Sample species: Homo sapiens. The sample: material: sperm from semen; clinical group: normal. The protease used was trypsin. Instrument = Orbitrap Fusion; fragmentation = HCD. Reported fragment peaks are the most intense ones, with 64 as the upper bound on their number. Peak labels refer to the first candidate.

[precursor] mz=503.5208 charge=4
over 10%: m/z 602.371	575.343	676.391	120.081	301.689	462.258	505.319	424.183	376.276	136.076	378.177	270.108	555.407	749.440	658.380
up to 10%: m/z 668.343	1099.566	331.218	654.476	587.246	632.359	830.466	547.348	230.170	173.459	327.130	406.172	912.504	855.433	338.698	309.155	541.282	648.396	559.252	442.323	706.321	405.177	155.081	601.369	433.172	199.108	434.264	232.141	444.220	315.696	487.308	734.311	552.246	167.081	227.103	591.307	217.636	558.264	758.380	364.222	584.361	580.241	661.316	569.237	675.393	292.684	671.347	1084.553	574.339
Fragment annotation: y1 at 376.276 | y2 at 505.319 | y3 at 602.371 | y3^2 at 301.689 | y4 at 749.440 | y5 at 912.504 | y7 at 1084.553 | y8^2 at 591.307 | y10^2 at 668.343 | b1 at 331.218 | b2 at 462.258 | b3 at 575.343 | b4 at 676.391 | b6 at 830.466 | b9 at 1099.566 | y2-H2O at 487.308 | y3-H2O at 584.361 | y3-H2O^2 at 292.684 | b4-H2O at 658.380 | a2 at 434.264 | a3 at 547.348 | a4 at 648.396 | internal-PG at 155.081 | internal-TP at 199.108 | internal-PE at 227.103 | internal-PGD at 270.108 | internal-PGPG at 309.155 | internal-GPGD at 327.130 | internal-PGPGD at 424.183 | internal-PGDY at 433.172 | internal-PGDYF at 580.241 | internal-PGPGDY at 587.246 | imm F at 120.081 | imm Y at 136.076 | whole tag at 230.170
Sequences that fit: {"(tmt)-TMLTPGPGDYFPEK(tmt)": "near certain, 99%"}
Molecular formula: C87[13C]8H145N17[15N]2O26S; Calculated monoisotopic mass: 2010.0538 Da; Mass error: +0.1 ppm; Backbone bonds with an ion: 11 of 13; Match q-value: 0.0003; From protein: Ciliary microtubule associated protein 1A (CIMAP1A, Q96PU9); Location: 97-110; Protein's organism: Homo sapiens; Order taken from the database: P5-G6, G8-D9
Looks chimeric with: (tmt)-IVIVPSLNPDGR, charge 3, m/z 503.64; its peaks: y2 at 232.141 | b2 at 442.323 | y4 at 444.220 | b3 at 555.407 | y5 at 558.264 | b4 at 654.476 | y6 at 671.347 | y7 at 758.380 | y8 at 855.433